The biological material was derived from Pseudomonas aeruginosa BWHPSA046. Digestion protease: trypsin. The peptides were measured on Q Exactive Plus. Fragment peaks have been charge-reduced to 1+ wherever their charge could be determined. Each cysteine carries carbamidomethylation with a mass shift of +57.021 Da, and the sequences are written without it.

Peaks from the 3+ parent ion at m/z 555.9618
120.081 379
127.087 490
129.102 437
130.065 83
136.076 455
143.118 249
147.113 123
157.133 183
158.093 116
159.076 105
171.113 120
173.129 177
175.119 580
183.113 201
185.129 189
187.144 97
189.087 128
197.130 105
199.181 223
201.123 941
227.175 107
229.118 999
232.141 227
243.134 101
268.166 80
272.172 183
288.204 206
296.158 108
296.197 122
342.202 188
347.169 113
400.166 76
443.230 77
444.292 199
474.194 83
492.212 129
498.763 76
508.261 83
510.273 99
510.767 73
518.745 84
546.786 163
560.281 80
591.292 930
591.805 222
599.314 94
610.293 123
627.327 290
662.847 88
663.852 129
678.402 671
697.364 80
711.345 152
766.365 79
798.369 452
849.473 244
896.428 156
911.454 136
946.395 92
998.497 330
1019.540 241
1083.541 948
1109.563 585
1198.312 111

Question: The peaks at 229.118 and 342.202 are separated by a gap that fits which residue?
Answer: Taking the difference yields 113.084, in agreement with leucine or isoleucine (L/I), residue mass 113.084.

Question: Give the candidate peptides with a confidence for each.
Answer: VELAAVSM(+15.99)GNPHGVLR
Match confidence: 99%
Close rivals: none in contention

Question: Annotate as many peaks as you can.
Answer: 158.093 y1-NH3 | 175.119 y1 | 201.123 a2 | 229.118 b2 | 288.204 y2 | 342.202 b3 | 444.292 y4 | 498.763 y9(2+) | 591.805 y11(2+) | 627.327 y12(2+) | 662.847 y13(2+) | 678.402 y6 | 849.473 y8 | 1019.540 y10-CH4SO | 1083.541 y10

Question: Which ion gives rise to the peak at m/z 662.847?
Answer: m/z 662.847 represents y13(2+), namely the last 13 residues (AAVSMGNPHGVLR), charge 2+.

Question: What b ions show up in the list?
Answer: b2 and b3.

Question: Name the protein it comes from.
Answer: Diaminopimelate epimerase (dapF, Q51564), residues 150 to 165.